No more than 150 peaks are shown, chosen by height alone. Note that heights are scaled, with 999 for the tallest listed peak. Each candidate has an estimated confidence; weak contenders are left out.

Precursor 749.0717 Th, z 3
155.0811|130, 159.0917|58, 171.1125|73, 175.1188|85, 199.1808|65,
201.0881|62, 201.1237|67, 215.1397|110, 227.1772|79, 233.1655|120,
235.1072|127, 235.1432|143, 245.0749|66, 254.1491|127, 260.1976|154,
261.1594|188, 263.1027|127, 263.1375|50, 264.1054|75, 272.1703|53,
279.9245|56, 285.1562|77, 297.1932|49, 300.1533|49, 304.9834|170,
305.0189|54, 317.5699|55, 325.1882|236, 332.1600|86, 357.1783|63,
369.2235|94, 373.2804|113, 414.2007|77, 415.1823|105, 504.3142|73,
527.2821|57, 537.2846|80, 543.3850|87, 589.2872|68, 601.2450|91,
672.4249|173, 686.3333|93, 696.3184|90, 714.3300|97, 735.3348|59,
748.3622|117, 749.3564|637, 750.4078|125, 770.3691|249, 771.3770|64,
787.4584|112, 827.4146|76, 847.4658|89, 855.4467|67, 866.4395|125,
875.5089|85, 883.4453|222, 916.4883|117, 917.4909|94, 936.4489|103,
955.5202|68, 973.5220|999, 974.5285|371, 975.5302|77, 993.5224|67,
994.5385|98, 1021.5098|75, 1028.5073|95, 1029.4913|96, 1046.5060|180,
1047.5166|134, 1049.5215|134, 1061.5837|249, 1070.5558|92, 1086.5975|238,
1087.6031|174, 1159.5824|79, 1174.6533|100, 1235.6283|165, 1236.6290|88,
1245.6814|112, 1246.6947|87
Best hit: LENGIQDIYILGEDEGLILK
Estimated probability: 99%
Competing matches: -
Calculated mass: 2244.1889 Da | Precursor mass error: +1.9 ppm | Bonds covered: 14 of 19 | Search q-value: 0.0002
Identified fragments: 171.1125 internal GI, 199.1808 internal IL-CO, 215.1397 a2, 227.1772 internal IL, 245.0749 internal ED, 260.1976 y2, 285.1562 internal NGI, 300.1533 internal LGE, 357.1783 b3, 373.2804 y3, 414.2007 b4, 415.1823 internal LGED, 527.2821 b5, 543.3850 y5, 672.4249 y6, 770.3691 b7, 771.3770 b7 13C, 787.4584 y7, 866.4395 b8-NH3, 883.4453 b8, 916.4883 y8, 917.4909 y8 13C, 955.5202 y9-H2O, 973.5220 y9, 974.5285 y9 13C, 975.5302 y9 13C2, 993.5224 y18-NH3^2+, 1028.5073 b9-H2O, 1029.4913 b9-NH3, 1046.5060 b9, 1047.5166 b9 13C, 1086.5975 y10, 1087.6031 y10 13C, 1159.5824 b10

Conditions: Cleavage enzyme: trypsin. The spectra come from Q Exactive HF-X, and fragmentation was by HCD.